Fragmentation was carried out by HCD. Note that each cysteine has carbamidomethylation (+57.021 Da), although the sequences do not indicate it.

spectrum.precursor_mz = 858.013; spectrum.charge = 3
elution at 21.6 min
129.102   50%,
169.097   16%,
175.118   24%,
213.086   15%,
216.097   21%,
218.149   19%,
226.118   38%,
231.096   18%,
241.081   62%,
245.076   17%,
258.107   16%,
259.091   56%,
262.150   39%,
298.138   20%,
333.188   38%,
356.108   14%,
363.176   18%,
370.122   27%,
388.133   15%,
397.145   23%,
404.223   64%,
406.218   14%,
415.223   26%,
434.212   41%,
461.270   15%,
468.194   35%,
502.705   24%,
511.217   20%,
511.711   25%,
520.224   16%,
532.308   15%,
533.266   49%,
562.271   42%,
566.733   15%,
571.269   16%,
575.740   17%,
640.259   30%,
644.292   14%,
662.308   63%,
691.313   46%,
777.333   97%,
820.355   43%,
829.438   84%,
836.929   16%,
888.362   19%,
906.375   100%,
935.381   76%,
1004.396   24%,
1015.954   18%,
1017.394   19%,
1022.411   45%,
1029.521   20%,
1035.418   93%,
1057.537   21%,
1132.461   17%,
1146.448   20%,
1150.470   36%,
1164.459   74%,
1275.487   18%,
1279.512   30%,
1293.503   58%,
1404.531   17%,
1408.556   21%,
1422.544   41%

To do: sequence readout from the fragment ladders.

Neutral precursor mass: 2571.017 Da, from m/z 858.013 at charge 3+.

y ladder, read from the C-terminal end, beginning with water plus a proton (19.018):
y1 175.118: +156.100 = R
y2 262.150: +87.032 = S
y3 333.188: +71.038 = A
y4 404.223: +71.035 = A
y5 533.266: +129.043 = E
y6 662.308: +129.042 = E
y7 777.333: +115.025 = D
y8 906.375: +129.042 = E
y9 1035.418: +129.043 = E
y10 1164.459: +129.041 = E
y11 1293.503: +129.044 = E
y12 1422.544: +129.041 = E
Final y -> MH+: 1149.48 = a gap (residues unknown)

Reading from the N-terminal end, the b series starts at a proton (1.007):
b ion 226.118: +225.111 = tentatively P + Q, order unknown
b ion 363.176: +137.058 = H
b ion 434.212: +71.036 = A
b ion 562.271: +128.059 = Q
b ion 691.313: +129.042 = E
b ion 820.355: +129.042 = E
b ion 935.381: +115.026 = D
b ion 1022.411: +87.030 = S
b ion 1150.470: +128.059 = Q
b ion 1279.512: +129.042 = E
b ion 1408.556: +129.044 = E

These steps get as far as [225.111]HAQEEDSQEEEEEDEEAASR, leaving the gaps open.

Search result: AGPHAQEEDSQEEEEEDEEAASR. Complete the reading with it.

The gap of 225.111 is AGP, calculated 225.111.
The peptide's calculated mass is 2571.012 Da.

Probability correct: 0.99
Peak labels: 175.118 = y1 | 216.097 = internal SQ | 226.118 = b3 | 231.096 = internal EE-CO | 241.081 = internal EE-H2O | 245.076 = internal ED | 258.107 = internal QE | 259.091 = internal EE | 262.150 = y2 | 333.188 = y3 | 363.176 = b4 | 370.122 = internal EEE-H2O | 388.133 = internal EEE | 404.223 = y4 | 406.218 = a5 | 434.212 = b5 | 468.194 = b9++ | 502.705 = b10-H2O++ | 511.711 = b10++ | 533.266 = y5 | 562.271 = b6 | 566.733 = b11-H2O++ | 575.740 = b11++ | 640.259 = b12++ | 644.292 = y6-H2O | 662.308 = y6 | 691.313 = b7 | 777.333 = y7 | 820.355 = b8 | 888.362 = y8-H2O | 906.375 = y8 | 935.381 = b9 | 1004.396 = b10-H2O | 1022.411 = b10 | 1035.418 = y9 | 1132.461 = b11-H2O | 1146.448 = y10-H2O | 1150.470 = b11 | 1164.459 = y10 | 1275.487 = y11-H2O | 1279.512 = b12 | 1293.503 = y11 | 1404.531 = y12-H2O | 1408.556 = b13 | 1422.544 = y12